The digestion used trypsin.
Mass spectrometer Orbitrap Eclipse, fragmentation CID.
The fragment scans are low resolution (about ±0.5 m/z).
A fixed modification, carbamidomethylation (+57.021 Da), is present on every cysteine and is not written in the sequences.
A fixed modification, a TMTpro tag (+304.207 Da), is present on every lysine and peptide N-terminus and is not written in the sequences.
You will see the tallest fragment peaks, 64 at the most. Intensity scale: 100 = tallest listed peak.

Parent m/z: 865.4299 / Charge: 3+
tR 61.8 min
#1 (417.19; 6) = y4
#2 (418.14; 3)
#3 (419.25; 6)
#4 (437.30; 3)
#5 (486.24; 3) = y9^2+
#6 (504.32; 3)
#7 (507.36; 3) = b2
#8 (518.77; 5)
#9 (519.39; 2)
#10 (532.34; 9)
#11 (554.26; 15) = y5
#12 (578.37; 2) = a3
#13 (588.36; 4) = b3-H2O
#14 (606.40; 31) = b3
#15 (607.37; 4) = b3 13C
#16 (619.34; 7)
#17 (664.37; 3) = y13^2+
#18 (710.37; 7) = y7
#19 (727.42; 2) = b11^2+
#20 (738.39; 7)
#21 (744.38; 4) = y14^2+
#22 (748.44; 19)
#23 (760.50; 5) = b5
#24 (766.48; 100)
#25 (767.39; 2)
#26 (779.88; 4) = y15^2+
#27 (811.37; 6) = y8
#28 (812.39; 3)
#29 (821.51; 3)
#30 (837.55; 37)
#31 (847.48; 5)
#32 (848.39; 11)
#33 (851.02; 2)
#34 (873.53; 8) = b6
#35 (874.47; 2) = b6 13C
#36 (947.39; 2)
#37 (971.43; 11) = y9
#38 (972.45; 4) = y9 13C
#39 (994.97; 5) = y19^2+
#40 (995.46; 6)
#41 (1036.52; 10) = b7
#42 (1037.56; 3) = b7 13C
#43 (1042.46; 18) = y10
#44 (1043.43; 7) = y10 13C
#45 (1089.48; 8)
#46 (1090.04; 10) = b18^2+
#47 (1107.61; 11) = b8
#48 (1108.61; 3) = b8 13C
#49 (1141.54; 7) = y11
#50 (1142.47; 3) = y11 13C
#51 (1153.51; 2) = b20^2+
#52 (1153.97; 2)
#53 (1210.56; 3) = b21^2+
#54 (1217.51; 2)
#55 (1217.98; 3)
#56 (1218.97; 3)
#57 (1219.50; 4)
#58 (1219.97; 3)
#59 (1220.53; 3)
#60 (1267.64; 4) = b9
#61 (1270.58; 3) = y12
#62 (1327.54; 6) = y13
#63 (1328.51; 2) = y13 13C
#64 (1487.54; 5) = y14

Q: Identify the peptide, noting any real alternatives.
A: TTVPGLYACGEVACTGVHGANR
Assignment confidence: 0.99

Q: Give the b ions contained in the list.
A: b2, b3, b5, b6, b7, b8, b9, b11, b18, b20 and b21.

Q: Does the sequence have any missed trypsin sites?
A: Missed cleavages: none.

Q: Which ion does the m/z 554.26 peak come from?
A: At m/z 554.26 the ion is y5, which denotes the last 5 residues (HGANR), charge 1+.